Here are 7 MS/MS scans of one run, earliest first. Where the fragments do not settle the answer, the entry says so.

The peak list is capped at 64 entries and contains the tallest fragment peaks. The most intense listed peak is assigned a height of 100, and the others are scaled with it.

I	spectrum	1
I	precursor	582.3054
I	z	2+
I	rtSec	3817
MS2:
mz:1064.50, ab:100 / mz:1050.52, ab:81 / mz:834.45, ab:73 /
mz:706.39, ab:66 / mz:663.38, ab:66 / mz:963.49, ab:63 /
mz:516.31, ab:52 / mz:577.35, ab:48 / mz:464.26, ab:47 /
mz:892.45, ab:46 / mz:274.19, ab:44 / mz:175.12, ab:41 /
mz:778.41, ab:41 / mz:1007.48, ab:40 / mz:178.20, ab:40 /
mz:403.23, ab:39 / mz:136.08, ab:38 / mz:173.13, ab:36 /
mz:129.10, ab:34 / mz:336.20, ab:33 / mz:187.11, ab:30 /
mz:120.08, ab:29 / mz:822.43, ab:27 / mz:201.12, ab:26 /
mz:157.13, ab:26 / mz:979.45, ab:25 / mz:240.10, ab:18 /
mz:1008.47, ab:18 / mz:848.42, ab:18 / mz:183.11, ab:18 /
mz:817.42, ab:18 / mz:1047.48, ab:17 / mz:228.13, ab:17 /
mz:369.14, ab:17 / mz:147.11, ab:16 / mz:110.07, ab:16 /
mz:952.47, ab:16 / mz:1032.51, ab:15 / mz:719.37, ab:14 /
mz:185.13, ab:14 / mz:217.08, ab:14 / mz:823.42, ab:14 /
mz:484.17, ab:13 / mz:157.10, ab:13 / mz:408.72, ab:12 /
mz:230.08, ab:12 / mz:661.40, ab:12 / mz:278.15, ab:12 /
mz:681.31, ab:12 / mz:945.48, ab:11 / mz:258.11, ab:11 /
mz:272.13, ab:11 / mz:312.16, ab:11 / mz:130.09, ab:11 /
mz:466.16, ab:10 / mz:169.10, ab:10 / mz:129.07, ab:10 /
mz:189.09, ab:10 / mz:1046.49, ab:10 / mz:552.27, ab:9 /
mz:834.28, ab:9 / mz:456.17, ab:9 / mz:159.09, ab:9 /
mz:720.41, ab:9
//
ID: LSEQELQFR[+14.0157]
Confidence: 0.35
Neutral mass: 1162.596 Da
Fragment assignments:
336.20: y2
464.26: y3
577.35: y4
706.39: y5
834.45: y6
963.49: y7
1050.52: y8
201.12: b2
817.42: y6-NH3
408.72: y6-H2O++
945.48: y7-H2O
1032.51: y8-H2O
183.11: b2-H2O
312.16: b3-H2O
173.13: a2
120.08: imm(F)

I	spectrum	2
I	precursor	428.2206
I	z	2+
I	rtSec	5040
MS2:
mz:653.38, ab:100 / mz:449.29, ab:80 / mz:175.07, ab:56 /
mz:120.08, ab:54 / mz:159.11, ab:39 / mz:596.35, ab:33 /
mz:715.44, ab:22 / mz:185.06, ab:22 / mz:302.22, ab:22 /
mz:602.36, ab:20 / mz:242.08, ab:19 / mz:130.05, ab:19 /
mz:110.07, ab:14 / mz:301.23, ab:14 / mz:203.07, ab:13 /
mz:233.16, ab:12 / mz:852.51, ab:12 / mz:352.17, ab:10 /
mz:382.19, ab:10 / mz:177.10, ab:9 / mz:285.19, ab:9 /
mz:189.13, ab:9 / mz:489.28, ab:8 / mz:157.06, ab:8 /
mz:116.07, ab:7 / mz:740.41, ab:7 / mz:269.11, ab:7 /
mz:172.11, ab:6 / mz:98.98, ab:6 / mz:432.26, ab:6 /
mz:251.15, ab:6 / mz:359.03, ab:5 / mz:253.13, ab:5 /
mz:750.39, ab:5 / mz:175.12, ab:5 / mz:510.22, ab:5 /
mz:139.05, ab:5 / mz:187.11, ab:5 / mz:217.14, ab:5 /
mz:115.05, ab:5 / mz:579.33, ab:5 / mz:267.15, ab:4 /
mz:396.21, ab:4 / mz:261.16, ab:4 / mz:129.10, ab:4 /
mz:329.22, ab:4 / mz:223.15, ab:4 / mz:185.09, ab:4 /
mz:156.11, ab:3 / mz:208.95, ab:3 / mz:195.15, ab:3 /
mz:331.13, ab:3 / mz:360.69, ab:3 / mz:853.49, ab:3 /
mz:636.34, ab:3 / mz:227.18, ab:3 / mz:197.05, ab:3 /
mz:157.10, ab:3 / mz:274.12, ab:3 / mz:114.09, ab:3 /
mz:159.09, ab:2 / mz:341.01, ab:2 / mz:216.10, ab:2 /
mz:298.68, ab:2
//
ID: DSGFFLR[+14.0157]
Confidence: 0.90
Protein match: Retinaldehyde-binding protein 1 (RLBP1, P12271)
Neutral mass: 854.427 Da
Order not fixed by the main ion series: none
Fragment assignments:
189.13: y1
302.22: y2
449.29: y3
596.35: y4
298.68: y4++
653.38: y5
740.41: y6
203.07: b2
172.11: y1-NH3
285.19: y2-NH3
432.26: y3-NH3
579.33: y4-NH3
636.34: y5-NH3
185.06: b2-H2O
242.08: b3-H2O
175.07: a2
233.16: internal FL-CO
261.16: internal FL
352.17: internal GFF
120.08: imm(F)

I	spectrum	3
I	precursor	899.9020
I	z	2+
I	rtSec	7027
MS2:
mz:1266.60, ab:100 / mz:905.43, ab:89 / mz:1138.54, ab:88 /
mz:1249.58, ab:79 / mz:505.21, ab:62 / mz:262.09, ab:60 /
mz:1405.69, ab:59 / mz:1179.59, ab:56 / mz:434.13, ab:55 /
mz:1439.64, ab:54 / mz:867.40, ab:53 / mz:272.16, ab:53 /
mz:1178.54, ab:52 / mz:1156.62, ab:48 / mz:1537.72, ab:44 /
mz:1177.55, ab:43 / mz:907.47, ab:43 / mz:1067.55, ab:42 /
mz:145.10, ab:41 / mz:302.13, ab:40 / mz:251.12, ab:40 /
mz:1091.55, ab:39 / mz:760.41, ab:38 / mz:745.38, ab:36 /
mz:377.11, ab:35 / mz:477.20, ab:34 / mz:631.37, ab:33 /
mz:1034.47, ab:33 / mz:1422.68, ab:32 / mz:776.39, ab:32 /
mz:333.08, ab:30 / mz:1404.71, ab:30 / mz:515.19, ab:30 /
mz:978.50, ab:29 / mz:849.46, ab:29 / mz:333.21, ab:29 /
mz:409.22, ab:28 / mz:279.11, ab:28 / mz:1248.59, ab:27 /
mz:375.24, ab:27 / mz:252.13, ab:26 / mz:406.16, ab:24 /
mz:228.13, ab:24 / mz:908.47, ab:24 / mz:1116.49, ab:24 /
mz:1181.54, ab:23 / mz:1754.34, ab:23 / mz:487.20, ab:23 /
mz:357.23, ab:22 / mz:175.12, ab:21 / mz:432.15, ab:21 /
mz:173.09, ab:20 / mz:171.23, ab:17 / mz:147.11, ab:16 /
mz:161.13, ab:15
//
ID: TC[+57.0215]DGVQC[+57.0215]AFEELVE[+14.0157]K
Confidence: 0.80
Alternatives: TC[+57.0215]DGVQC[+57.0215]AFEE[+14.0157]LVEK (0.05)
These differ only in where the modification sits.
Protein match: Ras-related protein Rab-18 (RAB18, Q9NP72)
Neutral mass: 1797.789 Da
Fragment assignments (first sequence):
147.11: y1
631.37: y5
760.41: y6
907.47: y7
978.50: y8
1138.54: y9
1266.60: y10
1422.68: y12
1537.72: y13
262.09: b2
377.11: b3
434.13: b4
272.16: y2-H2O
1248.59: y10-H2O
1249.58: y10-NH3
1404.71: y12-H2O
515.19: b5-H2O
228.13: internal VQ
333.08: internal C[+57.0215]DG
432.15: internal C[+57.0215]DGV

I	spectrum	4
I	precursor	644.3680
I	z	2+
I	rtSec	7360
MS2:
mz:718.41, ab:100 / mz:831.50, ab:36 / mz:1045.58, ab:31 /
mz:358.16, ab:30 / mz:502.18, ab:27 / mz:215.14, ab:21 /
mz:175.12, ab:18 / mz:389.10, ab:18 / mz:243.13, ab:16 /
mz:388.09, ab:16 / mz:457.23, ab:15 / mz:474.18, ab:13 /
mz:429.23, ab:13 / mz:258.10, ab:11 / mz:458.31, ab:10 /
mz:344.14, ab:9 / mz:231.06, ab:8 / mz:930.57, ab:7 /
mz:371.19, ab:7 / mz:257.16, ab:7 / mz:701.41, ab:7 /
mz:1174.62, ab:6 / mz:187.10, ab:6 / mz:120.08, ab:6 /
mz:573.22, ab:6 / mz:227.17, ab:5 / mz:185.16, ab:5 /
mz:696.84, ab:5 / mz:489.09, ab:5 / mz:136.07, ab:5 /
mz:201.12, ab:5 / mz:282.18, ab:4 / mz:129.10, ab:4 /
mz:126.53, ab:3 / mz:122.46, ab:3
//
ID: unidentified
Neutral mass: 1286.721 Da

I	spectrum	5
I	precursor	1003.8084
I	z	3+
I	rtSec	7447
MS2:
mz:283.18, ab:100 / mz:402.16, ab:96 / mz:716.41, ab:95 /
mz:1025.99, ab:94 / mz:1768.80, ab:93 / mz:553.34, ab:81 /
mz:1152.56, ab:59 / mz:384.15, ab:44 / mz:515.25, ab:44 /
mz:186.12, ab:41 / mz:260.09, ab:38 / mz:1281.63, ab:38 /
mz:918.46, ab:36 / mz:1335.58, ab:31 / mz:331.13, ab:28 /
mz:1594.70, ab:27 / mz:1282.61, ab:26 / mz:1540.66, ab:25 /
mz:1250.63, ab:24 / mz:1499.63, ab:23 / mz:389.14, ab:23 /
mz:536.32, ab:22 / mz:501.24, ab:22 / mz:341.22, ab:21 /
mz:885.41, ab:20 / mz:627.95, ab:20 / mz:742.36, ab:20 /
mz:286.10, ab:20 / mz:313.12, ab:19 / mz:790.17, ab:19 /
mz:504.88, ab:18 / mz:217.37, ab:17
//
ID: SGDAAIVDMVPGKPMC[+57.0215]VESFSDYPPLGR[+14.0157]
Confidence: 0.35
Neutral mass: 3008.403 Da
Fragment assignments:
553.34: y5
716.41: y6
918.46: y8
1152.56: y10
1281.63: y11
1768.80: y15
1025.99: y18++
260.09: b3
331.13: b4
402.16: b5
515.25: b6
536.32: y5-NH3
313.12: b4-H2O
384.15: b5-H2O
186.12: internal GK
283.18: internal PGK

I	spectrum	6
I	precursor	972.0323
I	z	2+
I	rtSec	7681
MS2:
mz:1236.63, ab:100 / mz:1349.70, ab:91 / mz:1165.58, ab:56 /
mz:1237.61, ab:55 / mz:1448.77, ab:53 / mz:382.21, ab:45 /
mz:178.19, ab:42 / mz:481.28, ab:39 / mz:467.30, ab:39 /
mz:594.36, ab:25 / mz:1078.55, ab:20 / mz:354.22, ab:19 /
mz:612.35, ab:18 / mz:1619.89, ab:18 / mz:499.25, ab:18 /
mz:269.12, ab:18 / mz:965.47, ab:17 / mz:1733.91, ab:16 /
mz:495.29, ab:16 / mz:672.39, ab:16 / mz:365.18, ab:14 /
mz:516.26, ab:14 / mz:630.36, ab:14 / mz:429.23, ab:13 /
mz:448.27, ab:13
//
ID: LPNGLVIASLE[+14.0157]NYSPVSR
Confidence: 0.30
Alternatives: LPNGLVIASLENYSPVSR[+14.0157] (0.10)
These differ only in where the modification sits.
Neutral mass: 1942.050 Da
Fragment assignments (first sequence):
965.47: y8
1078.55: y9
1165.58: y10
1236.63: y11
1349.70: y12
1448.77: y13
382.21: b4
495.29: b5
594.36: b6
365.18: b4-NH3
354.22: a4
467.30: a5
269.12: internal PNG
481.28: internal PNGLV

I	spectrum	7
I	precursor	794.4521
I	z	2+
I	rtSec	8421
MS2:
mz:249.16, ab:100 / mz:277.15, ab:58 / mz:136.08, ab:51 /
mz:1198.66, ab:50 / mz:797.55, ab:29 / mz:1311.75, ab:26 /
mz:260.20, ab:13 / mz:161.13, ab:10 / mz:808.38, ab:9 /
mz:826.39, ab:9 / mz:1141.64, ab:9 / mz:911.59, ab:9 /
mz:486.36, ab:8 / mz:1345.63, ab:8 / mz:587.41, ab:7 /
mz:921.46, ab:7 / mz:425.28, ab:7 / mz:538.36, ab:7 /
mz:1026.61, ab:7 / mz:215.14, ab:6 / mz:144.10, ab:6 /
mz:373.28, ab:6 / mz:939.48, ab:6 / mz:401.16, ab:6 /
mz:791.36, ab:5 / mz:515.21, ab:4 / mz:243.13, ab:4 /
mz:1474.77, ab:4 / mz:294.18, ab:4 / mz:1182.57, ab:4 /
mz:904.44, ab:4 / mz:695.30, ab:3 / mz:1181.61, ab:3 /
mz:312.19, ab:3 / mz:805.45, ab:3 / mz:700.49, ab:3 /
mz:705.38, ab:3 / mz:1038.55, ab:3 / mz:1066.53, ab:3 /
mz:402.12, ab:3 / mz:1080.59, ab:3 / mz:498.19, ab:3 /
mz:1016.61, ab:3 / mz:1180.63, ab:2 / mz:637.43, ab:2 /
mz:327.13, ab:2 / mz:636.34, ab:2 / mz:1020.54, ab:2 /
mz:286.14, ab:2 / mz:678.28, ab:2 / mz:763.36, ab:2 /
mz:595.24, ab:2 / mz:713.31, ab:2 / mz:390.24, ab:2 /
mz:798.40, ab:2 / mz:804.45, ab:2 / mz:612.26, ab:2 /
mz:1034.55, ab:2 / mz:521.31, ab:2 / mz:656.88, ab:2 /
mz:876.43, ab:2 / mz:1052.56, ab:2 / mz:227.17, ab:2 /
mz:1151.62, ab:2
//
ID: none found
Neutral mass: 1586.890 Da

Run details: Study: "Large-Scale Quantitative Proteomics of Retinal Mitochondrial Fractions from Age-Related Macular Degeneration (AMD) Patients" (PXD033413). This sample is of Homo sapiens origin. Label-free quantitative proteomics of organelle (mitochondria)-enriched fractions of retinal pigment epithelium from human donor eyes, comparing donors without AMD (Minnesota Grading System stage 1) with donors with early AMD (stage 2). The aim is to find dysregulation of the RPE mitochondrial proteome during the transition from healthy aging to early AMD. Recorded for this sample: material: retinal pigment epithelium, organelle-enriched fraction; clinical group: early AMD (Minnesota Grading System stage 2). Proteolytic enzyme: trypsin. Spectra from Orbitrap Fusion Lumos.